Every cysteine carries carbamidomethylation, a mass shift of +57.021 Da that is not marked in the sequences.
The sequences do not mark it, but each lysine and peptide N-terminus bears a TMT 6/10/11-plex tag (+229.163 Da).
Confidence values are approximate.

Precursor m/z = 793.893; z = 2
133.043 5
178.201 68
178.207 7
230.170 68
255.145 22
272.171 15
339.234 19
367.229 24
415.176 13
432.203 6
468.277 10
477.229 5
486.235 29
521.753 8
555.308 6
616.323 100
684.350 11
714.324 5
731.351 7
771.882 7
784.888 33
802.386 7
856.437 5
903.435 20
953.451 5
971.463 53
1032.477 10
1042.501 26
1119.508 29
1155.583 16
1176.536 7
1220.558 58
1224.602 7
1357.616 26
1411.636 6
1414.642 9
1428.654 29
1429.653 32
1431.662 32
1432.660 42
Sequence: HTSETADALCPR
Estimated confidence: confident
Monoisotopic mass: 1585.7721 Da | Cleavages seen: 10 of 11 | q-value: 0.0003 | Protein's organism: Mus musculus | Observed mass: 1585.771 Da | Stretches of unproven order: P11-R12
Annotation: [(133.043, "C(cam) immonium"), (230.170, "whole tag"), (255.145, "y2-NH3"), (272.171, "y2"), (339.234, "a1"), (367.229, "b1"), (415.176, "y3-NH3"), (432.203, "y3"), (468.277, "b2"), (477.229, "b7-H2O^2+"), (486.235, "b7^2+"), (521.753, "b8^2+"), (555.308, "b3"), (616.323, "y5"), (684.350, "b4"), (714.324, "y6-NH3"), (731.351, "y6"), (784.888, "precursor-H2O^2+"), (802.386, "y7"), (856.437, "b6"), (903.435, "y8"), (953.451, "b7-H2O"), (971.463, "b7"), (1032.477, "y9"), (1042.501, "b8"), (1119.508, "y10"), (1155.583, "b9"), (1220.558, "y11")]

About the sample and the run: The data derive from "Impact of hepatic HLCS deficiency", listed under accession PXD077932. Sample organism: Mus musculus. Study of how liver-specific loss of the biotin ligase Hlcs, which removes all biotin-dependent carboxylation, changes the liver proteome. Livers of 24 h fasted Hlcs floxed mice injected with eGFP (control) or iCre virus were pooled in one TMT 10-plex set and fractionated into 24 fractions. Experimental condition: run type: fraction series; material: liver; genotype: Hlcs floxed; time: 24 h fasted; tmt mix: eGFP-injected control and iCre-injected Hlcs liver knockout; fraction: 9. Proteolytic enzyme: trypsin. Instrument: Orbitrap Fusion Lumos (fragmentation by HCD).